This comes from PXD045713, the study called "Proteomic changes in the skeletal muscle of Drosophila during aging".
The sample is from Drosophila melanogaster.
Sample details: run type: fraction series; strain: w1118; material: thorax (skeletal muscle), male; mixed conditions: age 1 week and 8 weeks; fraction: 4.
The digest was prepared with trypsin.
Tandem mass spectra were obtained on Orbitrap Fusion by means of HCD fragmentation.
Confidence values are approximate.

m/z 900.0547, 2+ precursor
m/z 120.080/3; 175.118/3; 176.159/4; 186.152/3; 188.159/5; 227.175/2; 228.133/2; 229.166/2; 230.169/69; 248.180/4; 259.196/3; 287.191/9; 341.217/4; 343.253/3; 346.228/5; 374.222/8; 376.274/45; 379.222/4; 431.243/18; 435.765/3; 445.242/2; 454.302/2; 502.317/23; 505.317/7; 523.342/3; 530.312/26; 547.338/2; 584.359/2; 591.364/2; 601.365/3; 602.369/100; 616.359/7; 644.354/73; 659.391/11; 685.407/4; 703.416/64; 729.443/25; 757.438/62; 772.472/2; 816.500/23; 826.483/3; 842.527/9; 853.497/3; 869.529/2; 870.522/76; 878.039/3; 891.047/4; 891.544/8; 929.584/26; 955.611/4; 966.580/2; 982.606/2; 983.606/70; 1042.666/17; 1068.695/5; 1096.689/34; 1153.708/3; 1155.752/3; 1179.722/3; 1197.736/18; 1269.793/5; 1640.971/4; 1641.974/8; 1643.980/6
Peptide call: (tmt)-GSGVNILLITPEK(tmt)
Confidence: 99%
Close rivals: none in contention
Modified residues: a TMT 6/10/11-plex tag on the N-terminus and a TMT 6/10/11-plex tag on K13
Elemental formula: C76[13C]8H145N17[15N]2O23
Precursor mass error: -1.2 ppm
Matched intensity: 90%
Protein: Mitochondrial glutamate carrier 2 (GC1, Q9VGF7)
Residues: 84-96
Taxon: Drosophila melanogaster
Fragment assignments:
m/z 120.080/3 (unknown); 175.118/3 (unknown); 176.159/4 (unknown); 186.152/3 (unknown); 188.159/5 (unknown); 227.175/2 (internal IL); 228.133/2 (internal NI); 229.166/2 (unknown); 230.169/69 (whole tag); 248.180/4 (unknown); 259.196/3 (a1+); 287.191/9 (b1+); 341.217/4 (internal NIL); 343.253/3 (unknown); 346.228/5 (a2+); 374.222/8 (b2+); 376.274/45 (y1+); 379.222/4 (unknown); 431.243/18 (b3+); 435.765/3 (unknown); 445.242/2 (unknown); 454.302/2 (internal NILL); 502.317/23 (a4+); 505.317/7 (y2+); 523.342/3 (unknown); 530.312/26 (b4+); 547.338/2 (unknown); 584.359/2 (y3-H2O+); 591.364/2 (unknown); 601.365/3 (unknown); 602.369/100 (y3+); 616.359/7 (a5+); 644.354/73 (b5+); 659.391/11 (unknown); 685.407/4 (y4-H2O+); 703.416/64 (y4+); 729.443/25 (a6+); 757.438/62 (b6+); 772.472/2 (unknown); 816.500/23 (y5+); 826.483/3 (unknown); 842.527/9 (a7+); 853.497/3 (b7-NH3+); 869.529/2 (unknown); 870.522/76 (b7+); 878.039/3 (unknown); 891.047/4 (precursor-H2O++); 891.544/8 (precursor-NH3++); 929.584/26 (y6+); 955.611/4 (a8+); 966.580/2 (b8-NH3+); 982.606/2 (unknown); 983.606/70 (b8+); 1042.666/17 (y7+); 1068.695/5 (a9+); 1096.689/34 (b9+); 1153.708/3 (unknown); 1155.752/3 (y8+); 1179.722/3 (b10-H2O+); 1197.736/18 (b10+); 1269.793/5 (y9+); 1640.971/4 (unknown); 1641.974/8 (unknown); 1643.980/6 (unknown)